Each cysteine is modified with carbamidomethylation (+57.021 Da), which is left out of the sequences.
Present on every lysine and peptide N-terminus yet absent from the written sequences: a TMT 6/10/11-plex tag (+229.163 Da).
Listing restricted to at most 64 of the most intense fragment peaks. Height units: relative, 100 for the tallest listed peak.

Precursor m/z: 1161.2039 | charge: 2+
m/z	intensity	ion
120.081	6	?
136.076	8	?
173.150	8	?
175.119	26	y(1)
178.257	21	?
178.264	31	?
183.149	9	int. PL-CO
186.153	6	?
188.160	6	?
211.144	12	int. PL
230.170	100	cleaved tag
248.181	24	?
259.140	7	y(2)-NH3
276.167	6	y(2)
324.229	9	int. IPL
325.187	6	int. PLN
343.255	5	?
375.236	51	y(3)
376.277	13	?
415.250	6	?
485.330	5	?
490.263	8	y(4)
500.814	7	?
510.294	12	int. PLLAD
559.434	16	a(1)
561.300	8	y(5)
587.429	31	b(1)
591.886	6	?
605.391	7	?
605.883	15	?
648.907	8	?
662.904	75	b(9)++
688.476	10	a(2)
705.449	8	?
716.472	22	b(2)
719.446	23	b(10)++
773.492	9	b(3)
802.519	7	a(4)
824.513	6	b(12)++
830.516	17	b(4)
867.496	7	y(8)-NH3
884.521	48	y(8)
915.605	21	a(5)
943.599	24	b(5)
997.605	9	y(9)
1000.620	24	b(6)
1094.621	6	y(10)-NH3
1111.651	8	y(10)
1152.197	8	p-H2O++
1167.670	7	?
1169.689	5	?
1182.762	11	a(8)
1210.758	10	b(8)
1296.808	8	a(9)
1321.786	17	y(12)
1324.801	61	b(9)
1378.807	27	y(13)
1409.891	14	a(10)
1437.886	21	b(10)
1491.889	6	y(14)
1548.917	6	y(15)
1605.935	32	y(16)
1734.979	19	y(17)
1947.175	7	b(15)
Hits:
1) KEGGLGPLNIPLLADVTR (prob. 99%)
Mass error: +2.1 ppm
Matched intensity: 81%
Bond coverage: 15 of 17
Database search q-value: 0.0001
Measured neutral mass: 2320.393 Da
Order not shown by the fragments: P7-L8, P11-L12

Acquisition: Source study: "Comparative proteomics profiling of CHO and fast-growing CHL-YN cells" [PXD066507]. Derived from Cricetulus griseus. The sample: tmt channels: CHO-K1-IgG cells, CHL-YN-IgG cells, lung tissue (triplicates); fraction: 24. Digest: trypsin. Data were collected with HCD fragmentation on Orbitrap Fusion Lumos.